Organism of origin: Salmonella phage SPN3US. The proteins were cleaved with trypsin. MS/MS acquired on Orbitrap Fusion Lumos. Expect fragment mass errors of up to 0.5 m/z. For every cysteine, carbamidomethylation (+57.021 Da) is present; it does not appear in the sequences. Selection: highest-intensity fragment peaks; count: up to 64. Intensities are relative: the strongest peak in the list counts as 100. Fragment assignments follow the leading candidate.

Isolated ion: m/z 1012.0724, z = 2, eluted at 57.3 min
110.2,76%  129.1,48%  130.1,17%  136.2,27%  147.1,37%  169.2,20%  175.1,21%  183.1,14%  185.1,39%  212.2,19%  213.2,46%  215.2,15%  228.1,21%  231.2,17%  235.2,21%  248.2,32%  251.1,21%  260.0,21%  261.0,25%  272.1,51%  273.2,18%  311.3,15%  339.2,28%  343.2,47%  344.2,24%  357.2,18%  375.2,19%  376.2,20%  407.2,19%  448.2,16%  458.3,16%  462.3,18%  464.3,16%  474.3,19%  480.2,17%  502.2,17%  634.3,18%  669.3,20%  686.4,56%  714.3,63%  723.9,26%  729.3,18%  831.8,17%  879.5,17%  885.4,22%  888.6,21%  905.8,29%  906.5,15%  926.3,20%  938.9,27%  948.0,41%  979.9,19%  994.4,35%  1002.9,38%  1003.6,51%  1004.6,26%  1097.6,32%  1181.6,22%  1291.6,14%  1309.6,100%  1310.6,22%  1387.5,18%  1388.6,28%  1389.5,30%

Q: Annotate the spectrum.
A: y1 (147.1); y2 (248.2); y4 (448.2); y7 (729.3); y8 (885.4); y10 (1097.6); y12 (1309.6); y13^2+ (723.9); b2 (213.2); b3 (376.2); b6 (714.3); b8 (926.3); b16^2+ (888.6); y1-18 (129.1); y2-17 (231.2); y5-17 (502.2); a2 (185.1); a6 (686.4); parent-18^2+ (1002.9); immonium H (110.2); immonium Y (136.2); y12 isotope (1310.6)

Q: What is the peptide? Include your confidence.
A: VIYSNHPDLVRPIASITK 99%

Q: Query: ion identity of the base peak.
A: For m/z 1309.6, the assignment is y12: the last 12 residues (PDLVRPIASITK), charge 1+.

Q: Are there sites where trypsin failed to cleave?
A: Count: 0.